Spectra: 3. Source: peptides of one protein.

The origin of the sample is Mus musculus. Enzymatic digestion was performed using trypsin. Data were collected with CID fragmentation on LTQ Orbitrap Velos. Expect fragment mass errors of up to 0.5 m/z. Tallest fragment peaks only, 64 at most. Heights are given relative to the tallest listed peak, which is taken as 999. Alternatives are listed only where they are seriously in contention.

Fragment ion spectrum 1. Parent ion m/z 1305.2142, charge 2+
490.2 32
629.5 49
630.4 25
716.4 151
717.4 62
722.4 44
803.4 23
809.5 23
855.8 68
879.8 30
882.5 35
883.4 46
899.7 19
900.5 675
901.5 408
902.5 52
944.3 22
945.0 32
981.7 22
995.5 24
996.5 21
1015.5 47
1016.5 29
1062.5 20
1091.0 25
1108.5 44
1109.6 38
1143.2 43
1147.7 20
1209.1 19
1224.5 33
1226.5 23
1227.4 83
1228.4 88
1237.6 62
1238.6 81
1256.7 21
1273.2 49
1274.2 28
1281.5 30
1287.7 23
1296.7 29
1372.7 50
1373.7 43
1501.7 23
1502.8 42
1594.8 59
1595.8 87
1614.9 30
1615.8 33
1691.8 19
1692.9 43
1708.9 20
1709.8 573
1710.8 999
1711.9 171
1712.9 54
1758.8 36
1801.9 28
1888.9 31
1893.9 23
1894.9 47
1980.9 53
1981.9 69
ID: [+229.1629]-SLYESWLEK[+229.1629]DPSPENK[+229.1629] (0.99)
Fragment annotation:
490.2 32 y2
629.5 49 ?
630.4 25 ?
716.4 151 y4
717.4 62 y4 M+1
722.4 44 b4
803.4 23 y5
809.5 23 b5
855.8 68 ?
879.8 30 ?
882.5 35 y6-H2O
883.4 46 y6-NH3
899.7 19 ?
900.5 675 y6
901.5 408 y6 M+1
902.5 52 ?
944.3 22 ?
945.0 32 ?
981.7 22 ?
995.5 24 b6
996.5 21 ?
1015.5 47 y7
1016.5 29 y7 M+1
1062.5 20 ?
1091.0 25 ?
1108.5 44 b7
1109.6 38 b7 M+1
1143.2 43 ?
1147.7 20 ?
1209.1 19 ?
1224.5 33 ?
1226.5 23 ?
1227.4 83 ?
1228.4 88 ?
1237.6 62 b8
1238.6 81 ?
1256.7 21 ?
1273.2 49 ?
1274.2 28 ?
1281.5 30 ?
1287.7 23 ?
1296.7 29 ?
1372.7 50 y8
1373.7 43 y8 M+1
1501.7 23 y9
1502.8 42 ?
1594.8 59 b9
1595.8 87 ?
1614.9 30 y10
1615.8 33 y10 M+1
1691.8 19 b10-H2O
1692.9 43 b10-NH3
1708.9 20 ?
1709.8 573 b10
1710.8 999 ?
1711.9 171 ?
1712.9 54 ?
1758.8 36 ?
1801.9 28 ?
1888.9 31 ?
1893.9 23 b12
1894.9 47 ?
1980.9 53 ?
1981.9 69 ?

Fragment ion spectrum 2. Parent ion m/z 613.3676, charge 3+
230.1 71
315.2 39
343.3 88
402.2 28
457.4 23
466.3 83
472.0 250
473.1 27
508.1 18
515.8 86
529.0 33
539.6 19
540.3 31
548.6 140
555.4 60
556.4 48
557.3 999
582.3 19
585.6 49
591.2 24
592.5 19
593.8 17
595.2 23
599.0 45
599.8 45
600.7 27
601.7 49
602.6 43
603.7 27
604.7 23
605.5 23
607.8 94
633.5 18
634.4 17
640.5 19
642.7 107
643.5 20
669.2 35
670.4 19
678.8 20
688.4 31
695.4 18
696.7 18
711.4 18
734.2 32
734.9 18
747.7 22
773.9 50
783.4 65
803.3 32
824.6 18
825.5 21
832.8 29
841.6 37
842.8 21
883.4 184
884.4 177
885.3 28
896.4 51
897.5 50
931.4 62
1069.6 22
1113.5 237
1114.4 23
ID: [+229.1629]-RLTQVDLNNPIAVR (0.99)
Fragment annotation:
230.1 71 ?
315.2 39 ?
343.3 88 ?
402.2 28 ?
457.4 23 ?
466.3 83 ?
472.0 250 b6++
473.1 27 ?
508.1 18 ?
515.8 86 ?
529.0 33 ?
539.6 19 ?
540.3 31 ?
548.6 140 ?
555.4 60 y5
556.4 48 ?
557.3 999 ?
582.3 19 ?
585.6 49 b8++
591.2 24 ?
592.5 19 ?
593.8 17 ?
595.2 23 ?
599.0 45 ?
599.8 45 ?
600.7 27 ?
601.7 49 ?
602.6 43 ?
603.7 27 ?
604.7 23 ?
605.5 23 ?
607.8 94 p-H2O+++
633.5 18 ?
634.4 17 ?
640.5 19 ?
642.7 107 b9++
643.5 20 ?
669.2 35 ?
670.4 19 ?
678.8 20 ?
688.4 31 ?
695.4 18 ?
696.7 18 ?
711.4 18 ?
734.2 32 ?
734.9 18 ?
747.7 22 b11++
773.9 50 ?
783.4 65 y7
803.3 32 ?
824.6 18 ?
825.5 21 ?
832.8 29 b13++
841.6 37 ?
842.8 21 ?
883.4 184 ?
884.4 177 ?
885.3 28 ?
896.4 51 y8
897.5 50 ?
931.4 62 ?
1069.6 22 ?
1113.5 237 ?
1114.4 23 ?

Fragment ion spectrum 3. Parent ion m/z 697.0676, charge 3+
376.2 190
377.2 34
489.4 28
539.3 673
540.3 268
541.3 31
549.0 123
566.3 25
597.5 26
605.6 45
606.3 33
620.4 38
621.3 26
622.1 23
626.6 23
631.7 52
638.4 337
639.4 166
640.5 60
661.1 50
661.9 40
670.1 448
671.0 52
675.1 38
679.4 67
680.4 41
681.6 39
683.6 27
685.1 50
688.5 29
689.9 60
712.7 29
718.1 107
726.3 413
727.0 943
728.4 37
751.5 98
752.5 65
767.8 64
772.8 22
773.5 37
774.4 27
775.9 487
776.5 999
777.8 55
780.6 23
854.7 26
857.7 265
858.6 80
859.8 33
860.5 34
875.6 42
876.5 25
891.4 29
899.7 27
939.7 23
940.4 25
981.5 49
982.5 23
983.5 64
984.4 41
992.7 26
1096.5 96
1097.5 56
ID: [+229.1629]-VDC[+125.0477]TPLLNQLVYK[+229.1629] (0.99)
Fragment annotation:
376.2 190 y1
377.2 34 y1 M+1
489.4 28 ?
539.3 673 y2
540.3 268 y2 M+1
541.3 31 ?
549.0 123 b7++
566.3 25 ?
597.5 26 ?
605.6 45 ?
606.3 33 ?
620.4 38 y3-H2O
621.3 26 ?
622.1 23 ?
626.6 23 ?
631.7 52 ?
638.4 337 y3
639.4 166 y3 M+1
640.5 60 ?
661.1 50 ?
661.9 40 ?
670.1 448 b9++
671.0 52 ?
675.1 38 ?
679.4 67 ?
680.4 41 ?
681.6 39 ?
683.6 27 ?
685.1 50 ?
688.5 29 ?
689.9 60 ?
712.7 29 ?
718.1 107 ?
726.3 413 b10++
727.0 943 ?
728.4 37 ?
751.5 98 y4
752.5 65 ?
767.8 64 ?
772.8 22 ?
773.5 37 b4
774.4 27 ?
775.9 487 b11++
776.5 999 ?
777.8 55 ?
780.6 23 ?
854.7 26 ?
857.7 265 b12++
858.6 80 ?
859.8 33 ?
860.5 34 ?
875.6 42 ?
876.5 25 ?
891.4 29 ?
899.7 27 ?
939.7 23 ?
940.4 25 ?
981.5 49 ?
982.5 23 ?
983.5 64 b6
984.4 41 b6 M+1
992.7 26 ?
1096.5 96 b7
1097.5 56 b7 M+1

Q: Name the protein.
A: N-acetylated-alpha-linked acidic dipeptidase 2 (Naalad2, Q9CZR2).

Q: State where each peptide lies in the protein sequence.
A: VDCTPLLNQLVYK (454-466), SLYESWLEKDPSPENK (482-497), RLTQVDLNNPIAVR (639-652).

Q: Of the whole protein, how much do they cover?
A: That is 43 of 740 residues, so 6%.